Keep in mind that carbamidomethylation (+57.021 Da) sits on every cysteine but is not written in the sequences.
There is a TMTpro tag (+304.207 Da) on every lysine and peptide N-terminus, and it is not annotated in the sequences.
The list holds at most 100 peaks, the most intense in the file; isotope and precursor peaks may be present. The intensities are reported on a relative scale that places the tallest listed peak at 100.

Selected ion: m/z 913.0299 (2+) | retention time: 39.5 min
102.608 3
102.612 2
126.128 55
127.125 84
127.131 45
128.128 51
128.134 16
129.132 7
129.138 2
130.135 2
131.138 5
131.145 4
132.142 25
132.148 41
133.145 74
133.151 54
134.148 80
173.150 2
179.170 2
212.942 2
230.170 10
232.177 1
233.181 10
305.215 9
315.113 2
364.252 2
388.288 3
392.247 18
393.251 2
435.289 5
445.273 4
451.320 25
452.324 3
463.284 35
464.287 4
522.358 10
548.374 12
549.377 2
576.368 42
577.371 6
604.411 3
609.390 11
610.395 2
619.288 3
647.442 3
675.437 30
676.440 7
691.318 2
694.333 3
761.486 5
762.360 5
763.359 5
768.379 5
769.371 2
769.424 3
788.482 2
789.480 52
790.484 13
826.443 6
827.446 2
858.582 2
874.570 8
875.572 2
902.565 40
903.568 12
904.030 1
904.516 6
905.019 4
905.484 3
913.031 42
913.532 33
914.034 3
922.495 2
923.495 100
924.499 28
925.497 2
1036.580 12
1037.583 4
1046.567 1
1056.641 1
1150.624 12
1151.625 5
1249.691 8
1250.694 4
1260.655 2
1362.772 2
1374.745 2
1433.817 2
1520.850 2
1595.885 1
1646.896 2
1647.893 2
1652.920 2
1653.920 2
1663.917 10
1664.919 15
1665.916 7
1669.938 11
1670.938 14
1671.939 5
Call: SAIVNLPGCSAK
Chance of being right: 0.99
Other possibilities: none
Modifications: only the fixed ones
Formula: C67[13C]14H139N17[15N]4O23S
Theoretical neutral mass: 1824.0424 Da
Bond coverage: 11 of 11
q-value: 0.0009
Organism: Homo sapiens
Peptide ends: one end was not made by the enzyme
Order taken from the database: none
Assignments: 923.495 (y6), 127.125 (reporter), 134.148 (reporter), 133.145 (reporter), 126.128 (reporter), 133.151 (reporter), 789.480 (b5), 128.128 (reporter), 127.131 (reporter), 913.031 (p(2+)), 576.368 (b3), 132.148 (reporter), 902.565 (b6), 463.284 (b2), 913.532 (p(2+) 13C), 675.437 (b4), 924.499 (y6 13C), 132.142 (reporter), 451.320 (y1), 392.247 (b1), 128.134 (reporter), 790.484 (b5 13C), 903.568 (b6 13C), 1150.624 (y8), 1036.580 (y7), 548.374 (a3), 609.390 (y3), 522.358 (y2), 305.215 (intact tag), 874.570 (a6), 1249.691 (y9), 129.132 (reporter), 676.440 (b4 13C), 577.371 (b3 13C), 826.443 (y5), 904.516 (p-NH3(2+)), 1151.625 (y8 13C), 435.289 (a2), 761.486 (a5), 131.138 (reporter), 1037.583 (y7 13C), 1250.694 (y9 13C), 905.019 (p-NH3(2+) 13C), 445.273 (b2-H2O), 464.287 (b2 13C), 131.145 (reporter), 769.424 (y4), 647.442 (a4), 905.484 (y6-H2O), 452.324 (y1 13C), 914.034 (p(2+) 13C2), 364.252 (a1), 875.572 (a6 13C), 1362.772 (y10), 925.497 (y6 13C2), 129.138 (reporter), 1433.817 (y11), 827.446 (y5 13C), 610.395 (y3 13C), 549.377 (a3 13C), 315.113 (int(PGC)), 1374.745 (b11), 130.135 (reporter), 393.251 (b1 13C), 1056.641 (b8), 904.030 (p-H2O(2+))

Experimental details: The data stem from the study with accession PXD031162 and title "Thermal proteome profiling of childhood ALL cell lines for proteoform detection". Sample from Homo sapiens. The sample: material: cells; health: childhood B cell precursor acute lymphoblastic leukemia; extract: soluble protein after heat treatment; fraction: 57. Digested with trypsin. Fragmentation was carried out by HCD, with Q Exactive HF as the instrument.